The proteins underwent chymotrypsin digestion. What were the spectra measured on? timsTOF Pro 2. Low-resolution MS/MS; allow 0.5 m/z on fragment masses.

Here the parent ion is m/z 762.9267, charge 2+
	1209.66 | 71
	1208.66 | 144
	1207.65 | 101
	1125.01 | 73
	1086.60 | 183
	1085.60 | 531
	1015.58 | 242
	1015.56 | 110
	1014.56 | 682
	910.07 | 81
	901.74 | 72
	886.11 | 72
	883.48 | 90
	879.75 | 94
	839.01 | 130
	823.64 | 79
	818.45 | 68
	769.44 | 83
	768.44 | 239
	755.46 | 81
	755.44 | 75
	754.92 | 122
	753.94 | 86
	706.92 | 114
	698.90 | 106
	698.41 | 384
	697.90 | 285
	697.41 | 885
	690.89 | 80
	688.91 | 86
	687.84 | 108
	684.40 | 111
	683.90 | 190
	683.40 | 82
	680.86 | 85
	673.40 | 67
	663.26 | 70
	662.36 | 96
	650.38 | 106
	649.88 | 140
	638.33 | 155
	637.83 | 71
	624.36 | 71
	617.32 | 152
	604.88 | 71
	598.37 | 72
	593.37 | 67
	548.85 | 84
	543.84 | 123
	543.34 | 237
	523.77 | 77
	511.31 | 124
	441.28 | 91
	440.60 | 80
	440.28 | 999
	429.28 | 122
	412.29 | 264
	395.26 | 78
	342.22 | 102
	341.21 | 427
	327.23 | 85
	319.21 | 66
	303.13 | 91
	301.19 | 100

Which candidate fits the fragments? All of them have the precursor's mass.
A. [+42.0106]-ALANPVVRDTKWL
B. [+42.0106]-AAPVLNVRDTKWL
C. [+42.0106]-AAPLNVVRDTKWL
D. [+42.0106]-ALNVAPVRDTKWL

D
Matching b and y ions: 7 for A, 5 for B, 6 for C and 12 for D.

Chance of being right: 99%
Peak labels: y2-NH3+ = 301.19; b3+ = 341.21; a4+ = 412.29; y3-NH3+ = 429.28; b4+ = 440.28; b5+ = 511.31; y9++ = 543.34; y11++ = 649.88; y5+ = 662.36; b12++ or y12-H2O++ = 697.41; prec-H2O++ = 753.94; y6+ = 818.45; y8+ = 1014.56; y8+ iso1 = 1015.56; y9+ = 1085.60; y9+ iso1 = 1086.60; b11+ = 1207.65